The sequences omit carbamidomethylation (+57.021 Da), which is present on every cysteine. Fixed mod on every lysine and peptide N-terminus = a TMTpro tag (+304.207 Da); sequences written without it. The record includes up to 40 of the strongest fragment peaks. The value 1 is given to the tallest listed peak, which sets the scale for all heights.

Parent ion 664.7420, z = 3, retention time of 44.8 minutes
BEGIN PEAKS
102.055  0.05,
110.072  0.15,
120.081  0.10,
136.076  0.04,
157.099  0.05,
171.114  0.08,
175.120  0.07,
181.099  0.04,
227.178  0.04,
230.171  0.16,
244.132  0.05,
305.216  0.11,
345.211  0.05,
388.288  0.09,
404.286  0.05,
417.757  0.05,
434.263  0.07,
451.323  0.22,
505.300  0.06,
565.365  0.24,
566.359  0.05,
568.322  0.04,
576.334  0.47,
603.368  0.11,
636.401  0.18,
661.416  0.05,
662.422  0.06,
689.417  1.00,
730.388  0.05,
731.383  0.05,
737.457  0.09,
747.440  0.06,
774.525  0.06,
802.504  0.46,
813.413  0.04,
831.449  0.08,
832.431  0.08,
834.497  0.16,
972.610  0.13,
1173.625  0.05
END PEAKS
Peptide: EAALILGVSPTANK
Est. probability: 0.99
Formula: C77[13C]14H156N18[15N]4O26; Calculated mass: 1991.1912 Da; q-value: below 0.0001; Protein's organism: Mus musculus; Precursor neutral mass: 1991.204 Da
Peak identities: 689.42 is b4 | 576.33 is b3 | 802.50 is b5 | 565.37 is y2 | 451.32 is y1 | 636.40 is y3 | 834.50 is y5 | 972.61 is b7 | 305.22 is cleaved tag | 737.46 is y4 | 171.11 is internal-LG | 434.26 is b1 | 505.30 is b2 | 417.76 is y5²⁺ | 157.10 is internal-GV | 244.13 is internal-GVS | 102.06 is imm E | 227.18 is internal-LI

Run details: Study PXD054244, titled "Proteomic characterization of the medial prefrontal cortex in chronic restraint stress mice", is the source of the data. Sample source (organism): Mus musculus. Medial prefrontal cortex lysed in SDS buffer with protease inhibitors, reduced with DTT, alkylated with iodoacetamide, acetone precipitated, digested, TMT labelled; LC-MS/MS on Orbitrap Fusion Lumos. Experimental condition: material: medial prefrontal cortex. Proteolysis: trypsin. The instrument used was Orbitrap Fusion Lumos.